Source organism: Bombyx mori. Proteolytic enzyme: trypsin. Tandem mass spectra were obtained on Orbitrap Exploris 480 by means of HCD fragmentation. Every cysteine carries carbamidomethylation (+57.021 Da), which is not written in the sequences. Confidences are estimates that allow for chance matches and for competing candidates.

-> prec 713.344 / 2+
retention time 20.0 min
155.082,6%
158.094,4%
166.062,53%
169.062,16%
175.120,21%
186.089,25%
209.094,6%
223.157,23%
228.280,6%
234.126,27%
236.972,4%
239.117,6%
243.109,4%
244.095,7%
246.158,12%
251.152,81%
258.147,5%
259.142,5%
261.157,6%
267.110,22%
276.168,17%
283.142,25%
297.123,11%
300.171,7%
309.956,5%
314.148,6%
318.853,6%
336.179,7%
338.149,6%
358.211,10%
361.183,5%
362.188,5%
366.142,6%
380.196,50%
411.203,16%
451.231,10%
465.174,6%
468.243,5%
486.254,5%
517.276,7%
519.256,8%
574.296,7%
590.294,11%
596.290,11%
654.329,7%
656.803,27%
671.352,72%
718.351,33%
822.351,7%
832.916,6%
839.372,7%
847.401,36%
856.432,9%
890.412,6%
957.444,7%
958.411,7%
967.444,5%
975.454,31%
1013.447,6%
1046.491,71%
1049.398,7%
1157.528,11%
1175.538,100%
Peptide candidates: {"IHEAQEGAAGGETR": 0.99}
Modifications: none | Theoretical neutral mass: 1424.6644 Da | Intensity explained: 60% | Cleavages seen: 10 of 13 | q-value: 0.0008 | Source protein: Ubiquitin conjugation factor E4 B (A0A8R2ALX6) | Residues: 977-990 | Taxon: Bombyx mori | Observed mass: 1424.673 Da | Order not shown by the fragments: G7-A8, G10-E12
Matched peaks:
- 158.09: y1-17
- 175.12: y1
- 186.09: int. AGG
- 223.16: a2
- 239.12: int. HE-28
- 244.10: int. GGE
- 251.15: b2
- 259.14: y2-17
- 267.11: int. HE
- 276.17: y2
- 338.15: int. HEA
- 362.19: b3-18
- 380.20: b3
- 451.23: b4
- 519.26: y5
- 590.29: y6
- 656.80: y13^2
- 718.35: y8
- 847.40: y9
- 890.41: b9-17
- 957.44: y10-18
- 975.45: y10
- 1046.49: y11
- 1157.53: y12-18
- 1175.54: y12